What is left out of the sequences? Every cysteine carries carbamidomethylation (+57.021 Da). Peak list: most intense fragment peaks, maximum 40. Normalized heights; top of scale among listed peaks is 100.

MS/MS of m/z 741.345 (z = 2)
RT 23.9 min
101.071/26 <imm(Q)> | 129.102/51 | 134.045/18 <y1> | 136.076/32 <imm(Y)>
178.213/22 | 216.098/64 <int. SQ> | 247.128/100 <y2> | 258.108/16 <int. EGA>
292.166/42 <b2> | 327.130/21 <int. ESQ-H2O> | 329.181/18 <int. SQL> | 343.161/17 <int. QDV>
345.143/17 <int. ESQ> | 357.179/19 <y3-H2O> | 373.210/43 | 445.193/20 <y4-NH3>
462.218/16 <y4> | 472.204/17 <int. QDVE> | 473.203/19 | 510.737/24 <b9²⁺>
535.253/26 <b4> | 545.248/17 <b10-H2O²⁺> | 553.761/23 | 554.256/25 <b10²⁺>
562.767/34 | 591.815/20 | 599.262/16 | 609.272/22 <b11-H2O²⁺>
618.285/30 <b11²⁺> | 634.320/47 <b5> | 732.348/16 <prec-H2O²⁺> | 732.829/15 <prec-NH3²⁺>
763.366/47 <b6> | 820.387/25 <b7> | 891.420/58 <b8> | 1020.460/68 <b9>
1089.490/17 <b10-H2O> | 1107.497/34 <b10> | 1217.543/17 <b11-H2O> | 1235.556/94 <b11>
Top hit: YKQDVEGAESQLD
How sure: firm
Runners-up: none close
Modified residues: none; Formula: C62H96N16O26; Matched intensity: 82%; Backbone bonds with an ion: 10 of 12; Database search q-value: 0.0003; Measured neutral mass: 1480.675 Da; Peptide ends: one end was not made by the enzyme

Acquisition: Sample details: run type: standard; material: synthetic tryptic peptide pool. Acquired on Orbitrap Fusion ETD with HCD. These are synthetic peptides, not a digest.